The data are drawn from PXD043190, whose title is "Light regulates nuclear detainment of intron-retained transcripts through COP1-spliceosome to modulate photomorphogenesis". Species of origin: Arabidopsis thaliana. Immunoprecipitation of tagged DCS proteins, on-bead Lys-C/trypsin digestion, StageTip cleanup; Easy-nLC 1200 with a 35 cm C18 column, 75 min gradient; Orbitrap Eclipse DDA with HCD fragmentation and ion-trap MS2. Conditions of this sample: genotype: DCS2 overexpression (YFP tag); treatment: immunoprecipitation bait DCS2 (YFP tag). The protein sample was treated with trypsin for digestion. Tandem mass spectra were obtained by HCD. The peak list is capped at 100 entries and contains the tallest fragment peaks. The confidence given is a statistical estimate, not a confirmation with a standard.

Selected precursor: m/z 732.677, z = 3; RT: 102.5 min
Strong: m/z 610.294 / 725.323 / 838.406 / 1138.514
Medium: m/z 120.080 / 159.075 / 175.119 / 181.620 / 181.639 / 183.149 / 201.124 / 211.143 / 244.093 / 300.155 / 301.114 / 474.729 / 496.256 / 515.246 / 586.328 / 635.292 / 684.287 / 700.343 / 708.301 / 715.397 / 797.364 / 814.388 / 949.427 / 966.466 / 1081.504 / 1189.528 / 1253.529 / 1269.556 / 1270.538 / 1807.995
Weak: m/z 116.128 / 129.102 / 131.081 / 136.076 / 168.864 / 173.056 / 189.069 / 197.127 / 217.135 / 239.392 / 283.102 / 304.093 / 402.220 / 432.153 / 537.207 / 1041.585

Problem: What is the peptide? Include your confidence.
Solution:
1) SAENLGELLMGDQIDNSAYR [secure, 99%]

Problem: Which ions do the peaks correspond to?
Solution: 131.081 a2; 136.076 imm Y; 159.075 b2; 173.056 internal GD; 175.119 y1; 189.069 internal MG; 244.093 internal EN; 300.155 internal LGE; 301.114 internal GDQ; 432.153 internal MGDQ; 474.729 y8-H2O++; 496.256 y4; 515.246 b5; 610.294 y5; 684.287 b7-NH3; 708.301 y6-NH3; 725.323 y6; 797.364 b8-NH3; 814.388 b8; 838.406 y7; 966.466 y8; 1138.514 y10; 1269.556 y11

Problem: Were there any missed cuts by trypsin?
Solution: There are none.

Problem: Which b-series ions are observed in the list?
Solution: b2, b5 and b8.